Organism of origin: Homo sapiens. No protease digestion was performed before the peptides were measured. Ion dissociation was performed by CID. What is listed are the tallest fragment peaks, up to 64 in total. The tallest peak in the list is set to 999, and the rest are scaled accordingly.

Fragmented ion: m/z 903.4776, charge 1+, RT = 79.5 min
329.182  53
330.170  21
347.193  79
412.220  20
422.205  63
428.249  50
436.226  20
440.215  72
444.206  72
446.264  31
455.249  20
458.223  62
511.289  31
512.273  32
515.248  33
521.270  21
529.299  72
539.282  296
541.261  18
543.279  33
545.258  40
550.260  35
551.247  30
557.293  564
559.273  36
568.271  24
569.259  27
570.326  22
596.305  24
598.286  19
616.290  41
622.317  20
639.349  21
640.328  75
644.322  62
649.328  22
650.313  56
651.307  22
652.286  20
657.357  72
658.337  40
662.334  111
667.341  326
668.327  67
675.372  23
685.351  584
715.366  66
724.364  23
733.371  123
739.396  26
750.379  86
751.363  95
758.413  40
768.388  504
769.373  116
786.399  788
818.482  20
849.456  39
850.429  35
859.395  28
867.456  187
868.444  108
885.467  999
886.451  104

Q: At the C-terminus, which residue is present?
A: That is valine (V).

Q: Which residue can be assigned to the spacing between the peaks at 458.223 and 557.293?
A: The spacing of 99.070 matches valine (V), whose residue mass is 99.068.

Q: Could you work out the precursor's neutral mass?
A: Result 902.470 Da; calc: (m/z − 1.00728) × 1.

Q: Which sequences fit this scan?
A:
1. GLATDVQTV [near certain]

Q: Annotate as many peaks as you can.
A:
- y3-H2O, 329.182
- y3, 347.193
- y4-H2O, 428.249
- b5-H2O, 440.215
- int. TDVQ, 444.206
- y4, 446.264
- b5, 458.223
- a6, 529.299
- b6-H2O, 539.282
- y5-H2O, 543.279
- b6, 557.293
- y6-H2O, 644.322
- a7, 657.357
- y6, 662.334
- b7-H2O, 667.341
- b7-NH3, 668.327
- b7, 685.351
- y7-H2O, 715.366
- y7, 733.371
- b8-H2O, 768.388
- b8-NH3, 769.373
- b8, 786.399
- p-H2O, 885.467
- p-NH3, 886.451

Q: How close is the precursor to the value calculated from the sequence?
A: Calculated m/z 903.4782 implies an error of -0.7 ppm.

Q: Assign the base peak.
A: The peak at m/z 885.467 comes from p-H2O, that is, the whole peptide after loss of water.

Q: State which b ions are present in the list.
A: b5, b6, b7 and b8.